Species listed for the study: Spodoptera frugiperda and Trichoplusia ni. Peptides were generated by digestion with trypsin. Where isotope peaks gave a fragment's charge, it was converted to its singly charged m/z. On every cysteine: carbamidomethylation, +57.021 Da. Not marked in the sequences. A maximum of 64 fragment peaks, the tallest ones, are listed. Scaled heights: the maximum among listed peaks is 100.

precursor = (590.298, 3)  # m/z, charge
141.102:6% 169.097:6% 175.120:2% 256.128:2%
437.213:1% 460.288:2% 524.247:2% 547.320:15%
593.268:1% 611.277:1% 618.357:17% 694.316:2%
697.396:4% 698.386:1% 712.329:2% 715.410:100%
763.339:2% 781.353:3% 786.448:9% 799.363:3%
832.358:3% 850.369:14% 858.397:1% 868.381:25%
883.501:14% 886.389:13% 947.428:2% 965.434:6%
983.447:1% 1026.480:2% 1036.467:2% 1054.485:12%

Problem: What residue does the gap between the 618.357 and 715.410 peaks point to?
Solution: Taking the difference yields 97.053, in agreement with proline (P), residue mass 97.053.

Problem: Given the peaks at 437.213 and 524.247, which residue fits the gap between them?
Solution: Observed difference: 87.034. Matching residue: serine (S). Residue mass: 87.032.

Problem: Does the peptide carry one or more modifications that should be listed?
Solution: Nope.

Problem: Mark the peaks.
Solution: 715.410 [y7] | 868.381 [b9-H2O] | 618.357 [y6] | 547.320 [y5] | 883.501 [y9] | 886.389 [b9] | 1054.485 [b11] | 786.448 [y8] | 169.097 [int PA] | 965.434 [b10-H2O] | 141.102 [int PA-CO] | 697.396 [y7-H2O] | 781.353 [b8-H2O] | 799.363 [b8] | 694.316 [b7-H2O] | 460.288 [y4] | 712.329 [b7] | 1036.467 [b11-H2O] | 524.247 [b5] | 175.120 [y1] | 256.128 [int SPA] | 1026.480 [a11] | 437.213 [b4] | 698.386 [y7-NH3] | 593.268 [b6-H2O] | 983.447 [b10] | 611.277 [b6] | 858.397 [a9]

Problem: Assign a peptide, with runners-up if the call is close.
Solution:
1. TPTHSSTSSPAPASTIAR | 0.99

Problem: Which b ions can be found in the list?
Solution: b4, b5, b6, b7, b8, b9, b10 and b11.

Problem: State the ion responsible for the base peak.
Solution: The signal at m/z 715.410 is annotated y7: the last 7 residues (PASTIAR), charge 1+.

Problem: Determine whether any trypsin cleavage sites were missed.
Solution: No, none.

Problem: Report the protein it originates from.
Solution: Nuclear pore complex protein Nup133 (LOC113492995, A0A7E5VE26, Trichoplusia ni), residues 105 to 122.